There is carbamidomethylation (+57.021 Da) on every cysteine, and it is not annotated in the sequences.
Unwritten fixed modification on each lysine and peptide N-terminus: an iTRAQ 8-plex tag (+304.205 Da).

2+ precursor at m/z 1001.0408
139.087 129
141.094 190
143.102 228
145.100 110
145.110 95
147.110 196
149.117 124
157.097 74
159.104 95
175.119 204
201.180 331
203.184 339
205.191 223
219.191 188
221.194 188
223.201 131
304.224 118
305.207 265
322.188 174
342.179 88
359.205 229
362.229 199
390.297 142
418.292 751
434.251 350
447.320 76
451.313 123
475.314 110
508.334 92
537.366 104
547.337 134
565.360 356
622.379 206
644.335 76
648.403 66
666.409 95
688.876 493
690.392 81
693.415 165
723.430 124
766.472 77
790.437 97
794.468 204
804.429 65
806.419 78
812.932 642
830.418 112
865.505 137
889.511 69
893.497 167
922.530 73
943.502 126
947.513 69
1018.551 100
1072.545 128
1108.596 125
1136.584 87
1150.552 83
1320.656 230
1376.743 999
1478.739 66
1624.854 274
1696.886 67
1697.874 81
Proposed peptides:
#1 LFTGAAGADAEAGGGK | 99%
Precursor mass error: -5.9 ppm
Backbone bonds with an ion: 12 of 15
Neutral mass: 2000.067 Da
Specificity: one end was not made by the enzyme
Stretches of unproven order: A8-D9, A10-E11
Ion assignments: 390.297 (a1); 418.292 (b1); 451.313 (y1); 508.334 (y2); 537.366 (a2); 565.360 (b2); 622.379 (y4); 648.403 (b3-H2O); 666.409 (b3); 693.415 (y5); 723.430 (b4); 766.472 (a5); 794.468 (b5); 865.505 (b6); 893.497 (y7); 922.530 (b7); 1108.596 (b9); 1136.584 (y10)

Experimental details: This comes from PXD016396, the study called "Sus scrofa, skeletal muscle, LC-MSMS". Taxonomy: Sus scrofa domesticus. Muscle lysed in SDS/urea buffer with PMSF, reduced with TCEP, alkylated with iodoacetamide, trypsin digested, iTRAQ 8-plex labelled, pooled and fractionated; nano-LC-MS/MS on an Orbitrap instrument. Sample conditions: run type: fraction series; strain: Duroc x Landrace x Large White crossbred; material: longissimus dorsi skeletal muscle; multiplexed diets: control (1.31% lysine), lysine deficiency (0.83% lysine), lysine rescue, pooled reference; fraction: 12. Peptides were generated by digestion with trypsin. Fragmentation: HCD; instrument: Orbitrap Fusion.